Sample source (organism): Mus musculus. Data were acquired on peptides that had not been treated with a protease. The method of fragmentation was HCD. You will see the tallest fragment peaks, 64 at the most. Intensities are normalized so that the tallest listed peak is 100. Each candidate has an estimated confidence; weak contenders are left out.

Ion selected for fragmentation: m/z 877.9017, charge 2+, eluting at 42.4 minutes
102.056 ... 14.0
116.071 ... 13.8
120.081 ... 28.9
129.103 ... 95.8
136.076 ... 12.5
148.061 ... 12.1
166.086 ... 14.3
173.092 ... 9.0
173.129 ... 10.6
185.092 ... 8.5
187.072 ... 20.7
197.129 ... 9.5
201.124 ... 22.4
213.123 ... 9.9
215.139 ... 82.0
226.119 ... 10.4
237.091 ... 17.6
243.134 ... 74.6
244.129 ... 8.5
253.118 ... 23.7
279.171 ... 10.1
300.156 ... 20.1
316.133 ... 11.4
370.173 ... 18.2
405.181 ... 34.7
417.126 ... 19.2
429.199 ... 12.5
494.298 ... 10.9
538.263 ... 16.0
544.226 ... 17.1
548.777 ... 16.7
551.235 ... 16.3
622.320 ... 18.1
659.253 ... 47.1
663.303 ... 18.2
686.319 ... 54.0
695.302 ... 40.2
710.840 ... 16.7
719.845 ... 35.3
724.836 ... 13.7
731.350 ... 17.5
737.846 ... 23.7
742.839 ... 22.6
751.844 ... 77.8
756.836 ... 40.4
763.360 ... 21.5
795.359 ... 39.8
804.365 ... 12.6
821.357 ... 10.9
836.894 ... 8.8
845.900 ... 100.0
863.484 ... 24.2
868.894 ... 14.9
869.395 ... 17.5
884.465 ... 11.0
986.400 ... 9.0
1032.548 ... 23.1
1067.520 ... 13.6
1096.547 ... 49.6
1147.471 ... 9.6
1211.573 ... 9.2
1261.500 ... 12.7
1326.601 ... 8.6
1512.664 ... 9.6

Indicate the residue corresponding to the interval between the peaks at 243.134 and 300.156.
Delta = 57.022; match: glycine (G) (residue mass 57.021).

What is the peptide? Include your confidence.
LEGEDDPDRSM(ox)KLSF, very strong

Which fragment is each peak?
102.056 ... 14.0 imm. E
116.071 ... 13.8 ?
120.081 ... 28.9 imm. F
129.103 ... 95.8 ?
136.076 ... 12.5 ?
148.061 ... 12.1 ?
166.086 ... 14.3 y(1)
173.092 ... 9.0 ?
173.129 ... 10.6 int LS-CO
185.092 ... 8.5 ?
187.072 ... 20.7 int EG
197.129 ... 9.5 ?
201.124 ... 22.4 int LS
213.123 ... 9.9 ?
215.139 ... 82.0 a(2)
226.119 ... 10.4 ?
237.091 ... 17.6 ?
243.134 ... 74.6 b(2)
244.129 ... 8.5 ?
253.118 ... 23.7 y(2)
279.171 ... 10.1 ?
300.156 ... 20.1 b(3)
316.133 ... 11.4 ?
370.173 ... 18.2 ?
405.181 ... 34.7 ?
417.126 ... 19.2 int GEDD
429.199 ... 12.5 b(4)
494.298 ... 10.9 y(4)
538.263 ... 16.0 ?
544.226 ... 17.1 b(5)
548.777 ... 16.7 y(9)(2+)
551.235 ... 16.3 ?
622.320 ... 18.1 ?
659.253 ... 47.1 b(6)
663.303 ... 18.2 ?
686.319 ... 54.0 ?
695.302 ... 40.2 b(12)(2+)
710.840 ... 16.7 ?
719.845 ... 35.3 ?
724.836 ... 13.7 y(13)-CH4SO(2+)
731.350 ... 17.5 int PDRSM(ox)K
737.846 ... 23.7 ?
742.839 ... 22.6 b(13)-H2O(2+)
751.844 ... 77.8 b(13)(2+)
756.836 ... 40.4 y(13)(2+)
763.360 ... 21.5 ?
795.359 ... 39.8 b(14)(2+)
804.365 ... 12.6 ?
821.357 ... 10.9 y(14)(2+)
836.894 ... 8.8 ?
845.900 ... 100.0 prec-CH4SO(2+)
863.484 ... 24.2 ?
868.894 ... 14.9 prec-H2O(2+)
869.395 ... 17.5 prec-H2O(2+) M+1
884.465 ... 11.0 y(7)
986.400 ... 9.0 ?
1032.548 ... 23.1 y(9)-CH4SO
1067.520 ... 13.6 ?
1096.547 ... 49.6 y(9)
1147.471 ... 9.6 ?
1211.573 ... 9.2 y(10)
1261.500 ... 12.7 b(11)
1326.601 ... 8.6 y(11)
1512.664 ... 9.6 y(13)

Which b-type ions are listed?
b2, b3, b4, b5, b6, b11, b12, b13 and b14.

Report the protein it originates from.
Chromogranin-A (Chga, P26339), residues 374 to 388.

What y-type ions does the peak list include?
y1, y2, y4, y7, y9, y10, y11, y13 and y14.